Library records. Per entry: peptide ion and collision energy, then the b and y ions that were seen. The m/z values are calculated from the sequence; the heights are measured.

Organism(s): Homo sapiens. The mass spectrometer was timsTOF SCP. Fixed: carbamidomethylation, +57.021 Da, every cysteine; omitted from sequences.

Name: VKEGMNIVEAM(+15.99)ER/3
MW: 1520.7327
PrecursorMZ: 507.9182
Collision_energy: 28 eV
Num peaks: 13
304.162 446 y2
330.163 446 b6 2+
357.213 936 b3
375.676 899 y6 2+
451.197 999 y3
522.234 295 y4
545.275 478 b5
651.277 490 y5
659.318 616 b6
674.318 465 b12 2+
750.345 302 y6
772.402 452 b7
871.471 170 b8

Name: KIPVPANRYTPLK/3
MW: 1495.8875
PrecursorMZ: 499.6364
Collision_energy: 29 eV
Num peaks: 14
260.197 317 y2
357.250 320 y3
438.307 256 b4
520.306 343 b9 2+
530.301 999 y9 2+
570.830 294 b10 2+
579.835 164 y10 2+
621.361 66 y5
628.362 504 y11 2+
684.904 233 y12 2+
891.505 181 y7
962.542 248 y8
1059.595 291 y9
1158.663 60 y10

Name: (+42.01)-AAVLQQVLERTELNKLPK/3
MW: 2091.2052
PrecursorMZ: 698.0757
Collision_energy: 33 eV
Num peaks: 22
244.166 443 y2
284.160 791 b3
397.245 534 b4
485.345 391 y4
525.303 274 b5
549.835 443 y9 2+
575.833 321 b10 2+
599.388 243 y5
614.356 999 y10 2+
653.362 200 b6
670.898 395 y11 2+
720.433 552 y12 2+
752.430 473 b7
784.462 487 y13 2+
848.491 960 y14 2+
905.033 886 y15 2+
925.031 478 b16 2+
942.562 530 y8
954.568 334 y16 2+
990.086 573 y17 2+
1098.663 209 y9
1251.706 213 b11

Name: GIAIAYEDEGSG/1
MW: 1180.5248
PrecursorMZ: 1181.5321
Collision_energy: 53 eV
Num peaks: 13
426.271 791 b5
464.162 990 y5
589.334 625 b6
593.205 825 y6
718.377 530 b7
756.268 704 y7
827.305 443 y8
833.404 721 b8
940.389 460 y9
962.447 617 b9
1011.427 999 y10
1019.468 912 b10
1106.500 539 b11

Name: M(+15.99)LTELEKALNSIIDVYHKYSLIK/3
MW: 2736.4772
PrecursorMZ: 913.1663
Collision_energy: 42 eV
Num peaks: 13
362.174 999 b3
444.769 561 y7 2+
523.284 768 b9 2+
575.835 768 y9 2+
604.301 169 b5
751.471 369 y6
794.419 577 b14 2+
932.476 500 b8
1003.078 815 y17 2+
1051.594 361 y8
1139.593 69 b19 2+
1239.186 530 y21 2+
1359.719 446 b12